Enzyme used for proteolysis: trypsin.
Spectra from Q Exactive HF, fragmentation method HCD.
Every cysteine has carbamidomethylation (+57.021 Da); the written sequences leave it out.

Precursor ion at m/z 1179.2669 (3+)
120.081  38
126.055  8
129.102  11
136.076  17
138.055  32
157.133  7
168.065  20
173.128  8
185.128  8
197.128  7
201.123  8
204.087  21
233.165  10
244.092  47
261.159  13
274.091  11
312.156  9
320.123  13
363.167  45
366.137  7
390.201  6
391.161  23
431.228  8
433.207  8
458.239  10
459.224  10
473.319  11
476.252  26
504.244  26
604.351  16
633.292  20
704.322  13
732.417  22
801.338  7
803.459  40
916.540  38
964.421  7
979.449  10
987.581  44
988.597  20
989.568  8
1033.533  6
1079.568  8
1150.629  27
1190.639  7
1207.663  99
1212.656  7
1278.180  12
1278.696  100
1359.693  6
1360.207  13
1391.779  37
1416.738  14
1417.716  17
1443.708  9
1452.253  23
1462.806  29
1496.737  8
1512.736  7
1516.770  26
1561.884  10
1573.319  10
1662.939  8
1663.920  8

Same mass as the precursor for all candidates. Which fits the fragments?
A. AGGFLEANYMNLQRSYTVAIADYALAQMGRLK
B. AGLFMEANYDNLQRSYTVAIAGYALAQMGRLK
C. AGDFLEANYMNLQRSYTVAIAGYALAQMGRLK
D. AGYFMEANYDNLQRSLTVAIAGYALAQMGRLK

AGDFLEANYMNLQRSYTVAIAGYALAQMGRLK (C).

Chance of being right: 99%
Peak assignments: 473.319 y4 | 604.351 y5 | 732.417 y6 | 803.459 y7 | 916.540 y8 | 987.581 y9 | 1150.629 y10 | 1207.663 y11 | 1278.696 y12 | 1391.779 y13 | 1462.806 y14 | 1561.884 y15 | 1662.939 y16 | 1212.656 y22^2+ | 1278.180 y23^2+ | 1359.693 y24^2+ | 1416.738 y25^2+ | 1452.253 y26^2+ | 1516.770 y27^2+ | 1573.319 y28^2+ | 244.092 b3 | 391.161 b4 | 504.244 b5 | 633.292 b6 | 704.322 b7 | 129.102 y1-18 | 1190.639 y11-17 | 801.338 b8-17 | 979.449 b17-17^2+ | 363.167 a4 | 476.252 a5 | 157.133 int. AI-28 | 173.128 int. TV-28 | 185.128 int. AI | 201.123 int. TV | 233.165 int. FL-28 | 261.159 int. FL | 320.123 int. GDF | 390.201 int. FLE | 433.207 int. GDFL | 120.081 imm. F | 136.076 imm. Y